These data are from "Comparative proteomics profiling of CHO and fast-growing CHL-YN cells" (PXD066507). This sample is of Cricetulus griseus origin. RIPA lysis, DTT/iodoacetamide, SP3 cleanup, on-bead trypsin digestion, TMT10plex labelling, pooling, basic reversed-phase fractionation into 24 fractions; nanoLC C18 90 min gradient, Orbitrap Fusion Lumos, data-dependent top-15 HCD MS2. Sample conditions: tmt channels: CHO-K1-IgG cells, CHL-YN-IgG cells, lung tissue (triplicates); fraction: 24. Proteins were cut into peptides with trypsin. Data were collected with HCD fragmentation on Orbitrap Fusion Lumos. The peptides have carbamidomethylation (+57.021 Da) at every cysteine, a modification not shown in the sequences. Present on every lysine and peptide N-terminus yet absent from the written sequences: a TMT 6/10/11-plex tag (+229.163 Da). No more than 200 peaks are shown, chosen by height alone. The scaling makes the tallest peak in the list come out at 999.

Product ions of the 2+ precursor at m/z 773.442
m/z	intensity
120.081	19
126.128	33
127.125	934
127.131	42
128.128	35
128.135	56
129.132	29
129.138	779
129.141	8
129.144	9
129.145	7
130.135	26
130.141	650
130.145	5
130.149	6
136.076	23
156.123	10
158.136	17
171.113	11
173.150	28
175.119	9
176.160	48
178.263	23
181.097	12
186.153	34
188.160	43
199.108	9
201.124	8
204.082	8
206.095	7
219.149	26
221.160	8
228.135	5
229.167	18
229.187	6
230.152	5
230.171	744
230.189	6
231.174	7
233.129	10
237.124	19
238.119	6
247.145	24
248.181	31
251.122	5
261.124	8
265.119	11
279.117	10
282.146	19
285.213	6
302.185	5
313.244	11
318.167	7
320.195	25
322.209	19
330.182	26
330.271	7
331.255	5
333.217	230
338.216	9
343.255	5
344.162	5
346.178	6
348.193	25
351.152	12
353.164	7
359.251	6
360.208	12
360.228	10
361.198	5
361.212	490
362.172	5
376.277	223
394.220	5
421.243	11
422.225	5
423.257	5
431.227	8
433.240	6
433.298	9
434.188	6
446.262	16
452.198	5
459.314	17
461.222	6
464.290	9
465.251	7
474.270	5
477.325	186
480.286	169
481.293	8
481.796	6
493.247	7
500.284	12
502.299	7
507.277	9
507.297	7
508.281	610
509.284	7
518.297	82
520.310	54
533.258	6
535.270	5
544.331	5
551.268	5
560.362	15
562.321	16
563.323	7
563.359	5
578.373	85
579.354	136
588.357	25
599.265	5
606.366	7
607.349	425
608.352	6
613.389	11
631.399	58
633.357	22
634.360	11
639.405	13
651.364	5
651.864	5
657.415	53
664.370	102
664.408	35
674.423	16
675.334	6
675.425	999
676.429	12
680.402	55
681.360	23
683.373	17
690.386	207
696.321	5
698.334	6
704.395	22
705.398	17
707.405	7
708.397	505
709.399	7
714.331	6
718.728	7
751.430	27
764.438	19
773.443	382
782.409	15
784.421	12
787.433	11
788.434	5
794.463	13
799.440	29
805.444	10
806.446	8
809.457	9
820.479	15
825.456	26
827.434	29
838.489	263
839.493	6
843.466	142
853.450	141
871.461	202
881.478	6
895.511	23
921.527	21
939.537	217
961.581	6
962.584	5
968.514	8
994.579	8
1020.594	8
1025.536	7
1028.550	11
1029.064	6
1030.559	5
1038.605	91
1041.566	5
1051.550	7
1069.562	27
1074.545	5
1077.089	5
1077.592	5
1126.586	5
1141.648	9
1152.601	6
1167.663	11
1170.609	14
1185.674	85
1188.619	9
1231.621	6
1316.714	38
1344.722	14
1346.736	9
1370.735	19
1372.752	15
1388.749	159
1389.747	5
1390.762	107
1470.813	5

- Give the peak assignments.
  y1 at 376.277; y2 at 477.325; y3 at 578.373; y4 at 675.425; y4++ at 338.216; y5 at 838.489; y6 at 939.537; y7 at 1038.605; y8 at 1185.674; b1 at 361.212; b2 at 508.281; b3 at 607.349; b4 at 708.397; b5 at 871.461; b6 at 968.514; b7 at 1069.562; b8 at 1170.609; y1-NH3 at 359.251; y2-H2O at 459.314; y3-H2O at 560.362; y4-H2O at 657.415; y5-H2O at 820.479; y6-H2O at 921.527; y7-H2O at 1020.594; y8-H2O at 1167.663; b4-H2O at 690.386; b5-H2O at 853.450; b7-H2O at 1051.550; b8-H2O at 1152.601; a1 at 333.217; a2 at 480.286; a3 at 579.354; a4 at 680.402; a5 at 843.466; a7 at 1041.566; p-H2O++ at 764.438; p++ at 773.443; internal PT-CO at 171.113; internal PT-H2O at 181.097; internal PT at 199.108; internal VT at 201.124; internal FV-CO at 219.149; internal YP-CO at 233.129; internal TY-CO at 237.124; internal FV at 247.145; internal YP at 261.124; internal TY at 265.119; internal FVT-H2O at 330.182; internal TYP-H2O at 344.162; internal FVT at 348.193; internal TYP at 362.172; imm(F) at 120.081; imm(Y) at 136.076; cleaved tag at 230.171; tag reporter at 126.128; tag reporter at 127.125; tag reporter at 127.131; tag reporter at 128.128; tag reporter at 128.135; tag reporter at 129.132; tag reporter at 129.138; tag reporter at 129.141; tag reporter at 129.144; tag reporter at 129.145; tag reporter at 130.135; tag reporter at 130.141; tag reporter at 130.145; tag reporter at 130.149; cleaved tag 13C at 231.174; a2 13C at 481.293; b2 13C at 509.284; b3 13C at 608.352; y4 13C at 676.429; b4 13C at 709.399; y5 13C at 839.493

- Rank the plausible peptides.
    MFVTYPTTK (99%)

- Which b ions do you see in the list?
  b1, b2, b3, b4, b5, b6, b7 and b8.

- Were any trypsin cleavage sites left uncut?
  No missed sites.

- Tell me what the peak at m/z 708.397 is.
  m/z 708.397 is b4: the first 4 residues (MFVT), charge 1+.